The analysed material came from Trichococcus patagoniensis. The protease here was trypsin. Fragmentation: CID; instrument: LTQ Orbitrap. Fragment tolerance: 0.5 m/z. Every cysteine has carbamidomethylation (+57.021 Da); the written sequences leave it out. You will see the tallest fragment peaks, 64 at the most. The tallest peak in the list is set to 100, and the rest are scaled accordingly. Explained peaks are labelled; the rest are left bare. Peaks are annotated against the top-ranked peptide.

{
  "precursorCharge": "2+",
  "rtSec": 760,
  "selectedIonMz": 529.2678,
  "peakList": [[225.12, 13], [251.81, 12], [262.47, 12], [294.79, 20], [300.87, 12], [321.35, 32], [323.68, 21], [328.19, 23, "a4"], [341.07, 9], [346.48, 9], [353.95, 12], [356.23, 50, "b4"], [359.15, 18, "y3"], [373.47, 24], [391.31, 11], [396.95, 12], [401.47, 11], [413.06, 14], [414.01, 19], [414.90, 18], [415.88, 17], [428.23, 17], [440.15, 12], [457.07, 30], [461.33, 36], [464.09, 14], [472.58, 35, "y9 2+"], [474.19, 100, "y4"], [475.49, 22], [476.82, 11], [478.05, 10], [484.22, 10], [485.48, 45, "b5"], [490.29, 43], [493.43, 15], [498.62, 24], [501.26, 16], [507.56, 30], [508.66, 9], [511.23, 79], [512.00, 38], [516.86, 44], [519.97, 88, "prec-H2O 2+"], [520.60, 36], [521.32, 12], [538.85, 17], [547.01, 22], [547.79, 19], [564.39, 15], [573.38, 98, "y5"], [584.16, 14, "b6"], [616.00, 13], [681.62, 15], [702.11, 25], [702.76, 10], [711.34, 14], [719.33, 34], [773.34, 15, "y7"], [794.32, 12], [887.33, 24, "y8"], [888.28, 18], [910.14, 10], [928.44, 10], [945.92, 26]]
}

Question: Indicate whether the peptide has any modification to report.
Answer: None.

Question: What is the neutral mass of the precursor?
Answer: 1056.521 Da, found by subtracting 1.00728 from the m/z and multiplying the difference by 2.

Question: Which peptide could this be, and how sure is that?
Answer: IGNAEVDSPR, probability 0.99

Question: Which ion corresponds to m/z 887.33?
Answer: m/z 887.33 represents y8, namely the last 8 residues (NAEVDSPR), charge 1+.

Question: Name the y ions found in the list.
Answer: y3, y4, y5, y7, y8 and y9.

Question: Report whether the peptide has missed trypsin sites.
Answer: The peptide contains none.